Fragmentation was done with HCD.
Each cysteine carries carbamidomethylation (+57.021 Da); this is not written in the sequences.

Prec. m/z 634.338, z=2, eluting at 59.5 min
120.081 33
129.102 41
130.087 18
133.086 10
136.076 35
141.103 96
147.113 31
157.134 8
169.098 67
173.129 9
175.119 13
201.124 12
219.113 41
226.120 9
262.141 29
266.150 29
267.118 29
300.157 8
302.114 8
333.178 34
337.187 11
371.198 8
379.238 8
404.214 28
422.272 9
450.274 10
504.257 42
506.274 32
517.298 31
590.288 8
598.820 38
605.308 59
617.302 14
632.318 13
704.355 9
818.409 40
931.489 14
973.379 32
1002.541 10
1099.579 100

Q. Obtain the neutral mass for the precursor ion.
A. (m/z − 1.00728) × 2 = 1266.661 Da.

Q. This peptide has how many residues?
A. Residue count: 12.

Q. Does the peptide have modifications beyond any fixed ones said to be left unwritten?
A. Nope.

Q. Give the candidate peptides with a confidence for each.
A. APPALWDLAADK 99%

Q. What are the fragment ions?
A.
129.102 y1-H2O
130.087 y1-NH3
141.103 a2
147.113 y1
169.098 b2
262.141 y2
266.150 b3
300.157 internal DLA
302.114 internal WD
333.178 y3
337.187 b4
379.238 internal PPAL
404.214 y4
450.274 b5
517.298 y5
598.820 y11 2+
818.409 y7
931.489 y8
1099.579 y10

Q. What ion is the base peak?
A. You are looking at y10 at m/z 1099.579, which corresponds to the last 10 residues (PALWDLAADK), charge 1+.

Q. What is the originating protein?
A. 26S proteasome regulatory subunit 7 (PSMC2, P35998), residues 73 to 84.